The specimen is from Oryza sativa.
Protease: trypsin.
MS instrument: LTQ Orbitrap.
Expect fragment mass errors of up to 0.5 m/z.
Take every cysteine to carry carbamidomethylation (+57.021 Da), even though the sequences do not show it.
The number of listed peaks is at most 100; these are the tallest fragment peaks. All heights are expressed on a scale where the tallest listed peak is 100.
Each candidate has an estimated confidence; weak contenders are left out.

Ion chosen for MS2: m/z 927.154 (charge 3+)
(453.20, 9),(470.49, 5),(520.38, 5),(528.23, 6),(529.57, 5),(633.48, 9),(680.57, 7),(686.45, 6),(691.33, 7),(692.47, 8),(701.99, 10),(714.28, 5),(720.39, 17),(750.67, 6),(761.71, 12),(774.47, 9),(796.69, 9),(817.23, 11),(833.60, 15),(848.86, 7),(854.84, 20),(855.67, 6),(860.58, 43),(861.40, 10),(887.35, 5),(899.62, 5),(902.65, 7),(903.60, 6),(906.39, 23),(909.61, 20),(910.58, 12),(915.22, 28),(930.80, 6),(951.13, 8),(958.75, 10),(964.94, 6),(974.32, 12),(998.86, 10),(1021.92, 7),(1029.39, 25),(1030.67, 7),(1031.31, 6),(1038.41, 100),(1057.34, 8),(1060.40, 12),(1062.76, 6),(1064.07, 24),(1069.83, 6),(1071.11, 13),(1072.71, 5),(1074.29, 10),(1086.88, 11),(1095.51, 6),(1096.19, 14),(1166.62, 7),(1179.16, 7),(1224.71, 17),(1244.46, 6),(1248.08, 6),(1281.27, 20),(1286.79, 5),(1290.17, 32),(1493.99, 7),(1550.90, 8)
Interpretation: TVMEEDPLRPLVLGGDHSISYPVVR
Match confidence: 0.99
Alternative assignments: -
Modifications: none; Chemical formula: C123H199N33O38S; Theoretical neutral mass: 2778.4375 Da; Explained intensity: 50%; Cleavages seen: 10 of 24; Taxon: Oryza sativa; Residues the ladder does not order: T1-V2, P7-L8, P10-D16, H17-S18, Y21-R25
Matched peaks: 1038.41 y19++ | 860.58 y23+++ | 1290.17 y23++ | 915.22 b8 | 1029.39 y19-NH3++ or y19-H2O++ | 1281.27 y23-H2O++ or b11 | 854.84 y16++ | 1224.71 y22++ | 720.39 y6 | 1071.11 b9 | 974.32 b18++ | 1074.29 b20++ | 453.20 y4-NH3 | 692.47 y19+++ | 1057.34 y9 | 1030.67 b19++ | 964.94 b18-H2O++ | 1095.51 y20++ | 1244.46 b23-H2O++